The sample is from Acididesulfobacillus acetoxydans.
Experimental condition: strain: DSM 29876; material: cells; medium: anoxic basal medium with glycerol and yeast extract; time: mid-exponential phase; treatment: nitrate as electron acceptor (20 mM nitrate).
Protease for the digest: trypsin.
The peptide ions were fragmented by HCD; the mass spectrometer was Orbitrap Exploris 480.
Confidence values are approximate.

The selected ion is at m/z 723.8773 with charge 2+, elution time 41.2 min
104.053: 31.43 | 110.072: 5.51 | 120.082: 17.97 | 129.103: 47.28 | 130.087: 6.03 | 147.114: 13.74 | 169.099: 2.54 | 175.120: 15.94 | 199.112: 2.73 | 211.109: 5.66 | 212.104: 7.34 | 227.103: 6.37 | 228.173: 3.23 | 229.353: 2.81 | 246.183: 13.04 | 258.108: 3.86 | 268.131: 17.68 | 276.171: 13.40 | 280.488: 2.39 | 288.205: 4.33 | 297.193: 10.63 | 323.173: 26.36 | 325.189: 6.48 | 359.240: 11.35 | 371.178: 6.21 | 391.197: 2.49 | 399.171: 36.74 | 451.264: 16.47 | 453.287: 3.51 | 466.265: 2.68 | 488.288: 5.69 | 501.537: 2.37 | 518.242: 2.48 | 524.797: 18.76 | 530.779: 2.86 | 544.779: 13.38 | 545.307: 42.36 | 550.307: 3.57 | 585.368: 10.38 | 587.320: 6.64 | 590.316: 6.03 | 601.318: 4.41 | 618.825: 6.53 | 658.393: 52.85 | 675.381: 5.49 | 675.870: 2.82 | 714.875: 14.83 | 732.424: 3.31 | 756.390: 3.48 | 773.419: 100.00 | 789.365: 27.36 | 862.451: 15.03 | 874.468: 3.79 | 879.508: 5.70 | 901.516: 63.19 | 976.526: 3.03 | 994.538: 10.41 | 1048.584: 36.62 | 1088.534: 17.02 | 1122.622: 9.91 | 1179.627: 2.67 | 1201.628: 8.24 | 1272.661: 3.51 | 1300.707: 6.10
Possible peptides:
1. IN[Ammonia-loss]GMFKDIGEALR (75%)
2. anything else (25%)
Fragment ions:
104.053: 31.43 imm M | 110.072: 5.51 n/a | 120.082: 17.97 imm F | 129.103: 47.28 n/a | 130.087: 6.03 n/a | 147.114: 13.74 n/a | 169.099: 2.54 n/a | 175.120: 15.94 y(1) | 199.112: 2.73 n/a | 211.109: 5.66 b(2) | 212.104: 7.34 n/a | 227.103: 6.37 n/a | 228.173: 3.23 n/a | 229.353: 2.81 n/a | 246.183: 13.04 n/a | 258.108: 3.86 int GEA | 268.131: 17.68 b(3) | 276.171: 13.40 int FK | 280.488: 2.39 n/a | 288.205: 4.33 y(2) | 297.193: 10.63 n/a | 323.173: 26.36 n/a | 325.189: 6.48 n/a | 359.240: 11.35 y(3) | 371.178: 6.21 a(4) | 391.197: 2.49 int FKD | 399.171: 36.74 b(4) | 451.264: 16.47 y(8)^2 | 453.287: 3.51 n/a | 466.265: 2.68 n/a | 488.288: 5.69 y(4) | 501.537: 2.37 n/a | 518.242: 2.48 n/a | 524.797: 18.76 y(9)^2 | 530.779: 2.86 n/a | 544.779: 13.38 n/a | 545.307: 42.36 y(5) | 550.307: 3.57 n/a | 585.368: 10.38 n/a | 587.320: 6.64 n/a | 590.316: 6.03 y(10)^2 | 601.318: 4.41 n/a | 618.825: 6.53 y(11)^2 | 658.393: 52.85 y(6) | 675.381: 5.49 n/a | 675.870: 2.82 n/a | 714.875: 14.83 precursor-H2O^2 | 732.424: 3.31 n/a | 756.390: 3.48 y(7)-NH3 | 773.419: 100.00 y(7) | 789.365: 27.36 b(7) | 862.451: 15.03 n/a | 874.468: 3.79 n/a | 879.508: 5.70 n/a | 901.516: 63.19 y(8) | 976.526: 3.03 n/a | 994.538: 10.41 n/a | 1048.584: 36.62 y(9) | 1088.534: 17.02 n/a | 1122.622: 9.91 n/a | 1179.627: 2.67 y(10) | 1201.628: 8.24 n/a | 1272.661: 3.51 n/a | 1300.707: 6.10 n/a